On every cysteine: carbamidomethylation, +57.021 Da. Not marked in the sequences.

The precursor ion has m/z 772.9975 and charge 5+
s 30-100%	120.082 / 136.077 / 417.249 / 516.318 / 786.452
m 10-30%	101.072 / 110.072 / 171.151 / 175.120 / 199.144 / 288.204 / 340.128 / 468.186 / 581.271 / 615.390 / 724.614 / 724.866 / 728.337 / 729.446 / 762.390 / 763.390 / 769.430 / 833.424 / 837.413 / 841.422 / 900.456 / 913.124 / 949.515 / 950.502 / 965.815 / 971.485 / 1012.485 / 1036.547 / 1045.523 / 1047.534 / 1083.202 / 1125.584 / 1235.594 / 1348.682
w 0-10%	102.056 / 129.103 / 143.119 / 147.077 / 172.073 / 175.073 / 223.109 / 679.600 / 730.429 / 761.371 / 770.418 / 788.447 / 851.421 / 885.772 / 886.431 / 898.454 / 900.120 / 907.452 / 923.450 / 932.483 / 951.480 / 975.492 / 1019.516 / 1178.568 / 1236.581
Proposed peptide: DSHQLFIGNLPHEVDKSELKDFFQSYGNVVELR
Match probability: 0.99
Mass error: +8.8 ppm
Backbone bonds with an ion: 17 of 32
Source protein: Ras GTPase-activating protein-binding protein 1 (G3BP1, Q13283)
Observed mass: 3859.951 Da
Assigned peaks:
101.072,Imm-Q
102.056,Imm-E
110.072,Imm-H
120.082,Imm-F
136.077,Imm-Y
171.151,int. VV-CO
172.073,int. GN
175.073,a2
175.120,y1
199.144,int. VV
288.204,y2
340.128,b3
417.249,y3
468.186,b4
516.318,y4
581.271,b5
615.390,y5
728.337,b6
763.390,b20+++
769.430,y7-NH3
786.452,y7
841.422,b7
898.454,b8
907.452,b16-NH3++
932.483,y8-NH3
949.515,y8
950.502,y24+++
971.485,b25+++
1012.485,b9
1019.516,y9-NH3
1036.547,y9
1125.584,b10

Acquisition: Sampled organism(s): Homo sapiens. Experimental condition: extract: whole proteome; method: triplex SILAC (light/medium/heavy), basic reversed-phase fractionation, Q Exactive; silac mix: light DMSO, medium lenalidomide 1 uM, heavy lenalidomide 10 uM; fraction: 22. The fragments were produced by HCD.